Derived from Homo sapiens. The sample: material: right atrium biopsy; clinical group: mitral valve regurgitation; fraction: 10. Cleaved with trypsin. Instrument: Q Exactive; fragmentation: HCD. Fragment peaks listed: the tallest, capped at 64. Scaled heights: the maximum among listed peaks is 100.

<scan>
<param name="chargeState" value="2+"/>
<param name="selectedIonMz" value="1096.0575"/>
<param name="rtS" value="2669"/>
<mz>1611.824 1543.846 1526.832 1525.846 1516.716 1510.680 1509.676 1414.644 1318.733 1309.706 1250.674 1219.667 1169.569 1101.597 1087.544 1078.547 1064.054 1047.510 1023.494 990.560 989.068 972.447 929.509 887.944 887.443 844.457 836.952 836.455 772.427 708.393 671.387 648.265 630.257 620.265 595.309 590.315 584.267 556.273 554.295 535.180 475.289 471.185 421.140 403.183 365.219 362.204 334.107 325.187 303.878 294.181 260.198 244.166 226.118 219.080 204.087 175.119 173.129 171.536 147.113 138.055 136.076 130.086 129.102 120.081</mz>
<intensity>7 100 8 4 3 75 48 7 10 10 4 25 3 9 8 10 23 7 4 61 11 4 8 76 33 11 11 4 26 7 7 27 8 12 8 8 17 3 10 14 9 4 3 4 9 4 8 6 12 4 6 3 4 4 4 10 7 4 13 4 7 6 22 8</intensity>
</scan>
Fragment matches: 147.113 = y1, 294.181 = y2, 365.219 = y3, 595.309 = y5, 708.393 = y6, 990.560 = y9, 1219.667 = y11, 1318.733 = y12, 1543.846 = y14, 772.427 = y14²⁺, 929.509 = y18²⁺, 219.080 = b2, 334.107 = b3, 421.140 = b4, 535.180 = b6, 648.265 = b7, 972.447 = b10, 129.102 = y1-H2O, 130.086 = y1-NH3, 1101.597 = y10-NH3, 1525.846 = y14-H2O, 1526.832 = y14-NH3, 471.185 = b6-CH4SO, 584.267 = b7-CH4SO, 630.257 = b7-H2O, 1064.054 = precursor-CH4SO²⁺, 1087.544 = precursor-NH3²⁺, 226.118 = PQ internal, 325.187 = PQV internal, 554.295 = PQVTQ internal, 120.081 = immonium F
First choice: M[Oxidation]ADSGGLPQVTQPGKLTEAFK
Confidence: very strong
Theoretical neutral mass: 2190.0991 Da
Precursor mass error: +0.6 ppm
Protein match: Protein NDRG4 (NDRG4, Q9ULP0)
Protein positions: 260-280
Protein's organism: Homo sapiens
Observed mass: 2190.100 Da
Order not fixed by the main ion series: M1-A2, P8-Q9, T11-Q12, P13-K15, T17-E18